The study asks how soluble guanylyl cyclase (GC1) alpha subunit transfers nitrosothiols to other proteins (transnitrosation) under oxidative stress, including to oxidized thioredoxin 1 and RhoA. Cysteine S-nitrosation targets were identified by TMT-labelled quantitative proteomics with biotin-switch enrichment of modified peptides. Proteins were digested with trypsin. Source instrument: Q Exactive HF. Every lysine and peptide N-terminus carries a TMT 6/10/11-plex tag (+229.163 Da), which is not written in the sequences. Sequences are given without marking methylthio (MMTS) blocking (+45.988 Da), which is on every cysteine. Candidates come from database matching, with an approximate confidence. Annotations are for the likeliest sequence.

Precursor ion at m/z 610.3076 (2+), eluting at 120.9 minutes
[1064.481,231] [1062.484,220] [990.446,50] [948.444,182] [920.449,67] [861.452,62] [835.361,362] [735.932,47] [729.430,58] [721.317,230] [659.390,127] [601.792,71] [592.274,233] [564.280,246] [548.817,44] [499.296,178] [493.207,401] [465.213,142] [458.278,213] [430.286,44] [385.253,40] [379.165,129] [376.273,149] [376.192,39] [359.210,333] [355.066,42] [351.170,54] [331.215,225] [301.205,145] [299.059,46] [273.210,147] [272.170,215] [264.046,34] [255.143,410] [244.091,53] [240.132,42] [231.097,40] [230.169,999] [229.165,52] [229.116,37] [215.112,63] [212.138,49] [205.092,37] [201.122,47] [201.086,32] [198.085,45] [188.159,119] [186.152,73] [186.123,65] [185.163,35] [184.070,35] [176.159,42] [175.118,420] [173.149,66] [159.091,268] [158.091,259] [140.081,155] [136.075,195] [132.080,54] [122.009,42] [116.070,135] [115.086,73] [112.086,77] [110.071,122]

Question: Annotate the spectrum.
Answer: 112.086 (Imm-R-NH3), 158.091 (y1-NH3), 175.118 (y1), 230.169 (whole tag), 255.143 (y2-NH3), 272.170 (y2), 351.170 (a1), 379.165 (b1), 385.253 (y3), 465.213 (a2), 493.207 (b2), 499.296 (y4), 564.280 (a3), 592.274 (b3), 601.792 (prec-NH3^2), 721.317 (b4), 835.361 (b5), 920.449 (a6), 948.444 (b6)

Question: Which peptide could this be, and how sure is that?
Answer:
1. CNVENLPR	secure, 99%

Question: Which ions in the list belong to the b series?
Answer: b1, b2, b3, b4, b5 and b6.

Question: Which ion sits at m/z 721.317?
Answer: The annotation at m/z 721.317 is b4, which stands for the first 4 residues (CNVE), charge 1+.